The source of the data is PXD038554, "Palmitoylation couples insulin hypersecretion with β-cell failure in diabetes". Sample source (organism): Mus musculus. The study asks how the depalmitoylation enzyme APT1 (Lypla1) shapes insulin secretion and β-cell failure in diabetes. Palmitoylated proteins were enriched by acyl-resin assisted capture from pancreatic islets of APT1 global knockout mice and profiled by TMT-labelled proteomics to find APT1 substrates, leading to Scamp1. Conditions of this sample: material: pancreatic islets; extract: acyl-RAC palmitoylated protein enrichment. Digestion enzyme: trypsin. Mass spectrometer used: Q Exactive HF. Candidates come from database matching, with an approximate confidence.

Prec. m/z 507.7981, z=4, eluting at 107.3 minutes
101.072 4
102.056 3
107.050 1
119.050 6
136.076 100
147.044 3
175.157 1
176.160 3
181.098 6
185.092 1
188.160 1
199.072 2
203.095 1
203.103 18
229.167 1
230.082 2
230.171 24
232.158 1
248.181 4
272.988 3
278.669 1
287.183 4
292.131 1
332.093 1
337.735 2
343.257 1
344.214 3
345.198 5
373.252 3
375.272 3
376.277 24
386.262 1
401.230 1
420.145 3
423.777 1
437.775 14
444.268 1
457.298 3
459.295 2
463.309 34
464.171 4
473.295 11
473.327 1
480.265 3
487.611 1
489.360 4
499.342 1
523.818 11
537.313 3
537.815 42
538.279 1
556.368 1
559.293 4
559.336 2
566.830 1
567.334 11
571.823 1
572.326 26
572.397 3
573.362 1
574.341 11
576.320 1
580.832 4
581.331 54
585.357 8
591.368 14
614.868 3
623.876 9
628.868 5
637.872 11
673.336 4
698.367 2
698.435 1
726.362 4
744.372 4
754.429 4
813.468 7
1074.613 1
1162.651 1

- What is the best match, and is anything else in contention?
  {"[TMT6plex]-SK[TMT6plex]AEAESLYQSK[TMT6plex]": 0.99}

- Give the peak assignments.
  376.277: y1
463.309: y2
232.158: y2^2+
591.368: y3
754.429: y4
337.735: b2^2+
373.252: b3^2+
437.775: b4^2+
473.295: b5^2+
1074.613: b6
537.815: b6^2+
581.331: b7^2+
637.872: b8^2+
573.362: y3-18
574.341: y3-17
287.183: y3-18^2+
572.326: b7-18^2+
628.868: b8-18^2+
292.131: int YQ
101.072: imm Q
102.056: imm E
136.076: imm Y
230.171: cleaved tag

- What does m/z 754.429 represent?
  The identity of the m/z 754.429 peak is y4: the last 4 residues (YQSK), charge 1+.

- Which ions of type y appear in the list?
  y1, y2, y3 and y4.